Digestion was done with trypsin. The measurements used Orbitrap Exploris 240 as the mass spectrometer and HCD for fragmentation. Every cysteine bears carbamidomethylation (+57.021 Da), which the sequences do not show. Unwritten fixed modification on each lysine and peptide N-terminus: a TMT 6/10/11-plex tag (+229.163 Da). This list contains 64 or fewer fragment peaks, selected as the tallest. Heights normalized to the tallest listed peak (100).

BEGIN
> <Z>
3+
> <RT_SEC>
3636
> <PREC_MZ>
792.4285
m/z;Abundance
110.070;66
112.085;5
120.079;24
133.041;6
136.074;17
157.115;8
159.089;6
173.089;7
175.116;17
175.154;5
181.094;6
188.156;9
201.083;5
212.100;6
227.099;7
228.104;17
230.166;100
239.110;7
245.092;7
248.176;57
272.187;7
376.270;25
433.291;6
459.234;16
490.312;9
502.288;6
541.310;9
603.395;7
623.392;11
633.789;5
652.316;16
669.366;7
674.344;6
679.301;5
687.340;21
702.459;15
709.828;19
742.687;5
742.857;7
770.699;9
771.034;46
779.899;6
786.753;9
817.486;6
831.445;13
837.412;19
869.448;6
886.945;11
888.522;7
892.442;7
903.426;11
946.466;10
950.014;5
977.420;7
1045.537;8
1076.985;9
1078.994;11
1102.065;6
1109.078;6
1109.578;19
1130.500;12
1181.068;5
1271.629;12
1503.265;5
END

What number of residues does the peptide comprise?
It has 15 residues.

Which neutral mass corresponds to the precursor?
2374.264 Da. Working: subtract the proton mass 1.00728 from the m/z, then multiply by 3.

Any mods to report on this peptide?
None.

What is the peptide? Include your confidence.
NDLDQAEDKADVLNK
Probability correct: 99%
Alternative assignments: none close

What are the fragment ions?
y1+ +K (376.270) | y2+ +N (490.312) | y3+ +L (603.395) | y4+ +V (702.459) | y5+ +D (817.486) | y6+ +A (888.522) | y7++ +K (623.392) | b2+ +ND (459.234) | b4+ +LD (687.340) | b8+ (1130.500) | b10++ +KA (779.899) | b11++ +D (837.412) | b12++ +V (886.945) | y13-H2O++ (950.014) | prec-NH3+++ (786.753) | intact tag (230.166)